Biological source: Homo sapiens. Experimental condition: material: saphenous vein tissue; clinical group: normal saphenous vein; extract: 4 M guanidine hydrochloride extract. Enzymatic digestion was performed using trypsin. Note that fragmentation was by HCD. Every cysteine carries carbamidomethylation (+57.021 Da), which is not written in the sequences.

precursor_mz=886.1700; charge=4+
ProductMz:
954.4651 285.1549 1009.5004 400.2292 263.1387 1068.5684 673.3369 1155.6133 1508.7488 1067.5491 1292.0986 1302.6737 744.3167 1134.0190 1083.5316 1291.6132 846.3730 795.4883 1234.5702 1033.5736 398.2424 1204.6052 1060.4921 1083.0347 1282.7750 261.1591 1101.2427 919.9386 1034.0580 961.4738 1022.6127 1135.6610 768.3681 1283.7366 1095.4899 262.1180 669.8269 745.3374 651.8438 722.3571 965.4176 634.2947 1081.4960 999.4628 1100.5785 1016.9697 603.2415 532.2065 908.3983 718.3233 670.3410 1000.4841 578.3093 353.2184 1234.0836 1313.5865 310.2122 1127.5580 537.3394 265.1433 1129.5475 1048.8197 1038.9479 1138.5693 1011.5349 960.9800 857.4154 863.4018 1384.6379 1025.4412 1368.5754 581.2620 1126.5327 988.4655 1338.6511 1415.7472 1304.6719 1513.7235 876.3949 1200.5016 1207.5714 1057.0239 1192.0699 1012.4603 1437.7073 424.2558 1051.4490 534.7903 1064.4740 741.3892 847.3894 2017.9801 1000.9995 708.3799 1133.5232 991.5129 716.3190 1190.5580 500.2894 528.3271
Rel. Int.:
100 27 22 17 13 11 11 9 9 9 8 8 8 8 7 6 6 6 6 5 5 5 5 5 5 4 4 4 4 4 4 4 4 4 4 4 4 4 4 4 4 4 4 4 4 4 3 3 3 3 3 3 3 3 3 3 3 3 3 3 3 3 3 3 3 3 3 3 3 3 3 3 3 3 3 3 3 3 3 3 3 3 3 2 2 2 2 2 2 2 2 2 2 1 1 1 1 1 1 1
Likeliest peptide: GQVLFNNWDSIFSGHGGQFNMHIPIYSFDGR isolated at M+1 (85%)
Modified residues: none | Formula: C162H226N44O45S | Matched intensity: 37% | From protein: Collagen alpha-1(XV) chain (COL15A1, P39059) | Protein's organism: Homo sapiens | Stretches of unproven order: G1-V3, G16-M21, S27-R31
Fragment annotation: b3 at 285.1549, b4 at 398.2424, y5 at 581.2620, y6 at 744.3167, y7 at 857.4154, y16++ at 919.9386, y8 at 954.4651, y17++ at 988.4655, y26+++ at 999.4628, y18++ at 1016.9697, y19++ at 1060.4921, y9 at 1067.5491, y20++ at 1134.0190, y21++ at 1190.5580, y10 at 1204.6052, y22++ at 1234.0836, y23++ at 1291.6132, y24++ at 1384.6379